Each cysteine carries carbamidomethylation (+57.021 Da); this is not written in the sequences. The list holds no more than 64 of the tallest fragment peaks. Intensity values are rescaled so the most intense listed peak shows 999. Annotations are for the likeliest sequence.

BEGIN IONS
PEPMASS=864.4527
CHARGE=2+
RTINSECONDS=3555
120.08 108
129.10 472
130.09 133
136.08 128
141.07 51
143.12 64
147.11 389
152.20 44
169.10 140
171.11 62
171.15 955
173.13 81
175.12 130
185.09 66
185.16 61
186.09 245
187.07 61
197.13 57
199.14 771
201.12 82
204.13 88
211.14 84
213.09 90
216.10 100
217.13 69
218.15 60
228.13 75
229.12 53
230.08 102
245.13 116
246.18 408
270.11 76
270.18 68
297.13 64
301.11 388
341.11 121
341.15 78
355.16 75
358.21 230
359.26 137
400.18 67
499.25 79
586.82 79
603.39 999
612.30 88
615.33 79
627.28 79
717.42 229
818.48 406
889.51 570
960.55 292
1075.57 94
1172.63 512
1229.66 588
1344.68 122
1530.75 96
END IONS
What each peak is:
147.11: y1+
246.18: y2+
359.26: y3+
603.39: y5+
717.42: y6+
818.48: y7+
889.51: y8+
960.55: y9+
1075.57: y10+
1172.63: y11+
586.82: y11++
1229.66: y12+
615.33: y12++
1344.68: y13+
199.14: b2+
270.18: b3+
499.25: b5+
129.10: y1-H2O+
130.09: y1-NH3+
171.15: a2+
143.12: internal VA-CO
171.11: internal VA
185.09: internal PD-CO
186.09: internal AN
187.07: internal DA
213.09: internal PD
216.10: internal TN
217.13: internal PF-CO
230.08: internal ND
245.13: internal PF
270.11: internal DGP
301.11: internal AND
341.15: internal GPDA
355.16: internal PDAA
358.21: internal PFI
400.18: internal VAND
120.08: imm. F
Proposed peptides:
1. VVANDGPDAATNPFIVK, probability 99%
PTMs: none | Chemical formula: C77H122N20O25 | Calculated monoisotopic mass: 1726.8890 Da | Explained intensity: 86% | Backbone bonds with an ion: 14 of 16 | Source protein: Acetyltransferase component of pyruvate dehydrogenase complex (PANT1444_LOCUS9103, A0A7S0EIA6) | Organism: Phaeocystis antarctica | Order not shown by the fragments: P13-F14

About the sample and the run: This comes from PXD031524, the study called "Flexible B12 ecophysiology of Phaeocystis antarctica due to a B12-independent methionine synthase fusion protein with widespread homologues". Source species: Phaeocystis antarctica. Protein cleavage by trypsin. What were the spectra measured on? Q Exactive.